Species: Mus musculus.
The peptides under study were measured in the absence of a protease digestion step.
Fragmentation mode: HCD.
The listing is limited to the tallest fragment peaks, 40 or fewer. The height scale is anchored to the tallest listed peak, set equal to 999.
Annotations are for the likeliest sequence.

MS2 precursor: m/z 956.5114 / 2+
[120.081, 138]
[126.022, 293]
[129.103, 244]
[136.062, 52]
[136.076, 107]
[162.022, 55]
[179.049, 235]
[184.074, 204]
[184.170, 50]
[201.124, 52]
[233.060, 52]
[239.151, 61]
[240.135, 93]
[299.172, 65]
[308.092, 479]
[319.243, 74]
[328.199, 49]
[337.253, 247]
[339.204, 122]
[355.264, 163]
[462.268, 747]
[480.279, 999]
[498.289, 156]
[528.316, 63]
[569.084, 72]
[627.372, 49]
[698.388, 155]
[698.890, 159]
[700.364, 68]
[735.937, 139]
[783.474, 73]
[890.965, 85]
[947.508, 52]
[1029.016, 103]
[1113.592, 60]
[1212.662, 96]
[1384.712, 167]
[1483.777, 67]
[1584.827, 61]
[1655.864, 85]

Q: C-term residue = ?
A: Leucine or isoleucine (L/I)

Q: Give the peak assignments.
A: 627.372 y6 | 783.474 y7 | 1113.592 y10 | 1212.662 y11 | 1384.712 y13 | 1483.777 y14 | 1584.827 y15 | 1655.864 y16 | 328.199 b3 | 528.316 b5 | 700.364 b7 | 890.965 b17++ | 239.151 b2-H2O | 240.135 b2-NH3 | 947.508 precursor-H2O++

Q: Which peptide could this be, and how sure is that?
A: KQATVGDVNTDRPGLLDL
Assignment confidence: confident, 99%

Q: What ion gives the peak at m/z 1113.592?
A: m/z 1113.592 represents y10, namely the last 10 residues (NTDRPGLLDL), charge 1+.

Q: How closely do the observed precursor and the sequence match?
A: From the calculated m/z, 956.5104, an error of +1.1 ppm follows.

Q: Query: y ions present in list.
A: y6, y7, y10, y11, y13, y14, y15 and y16.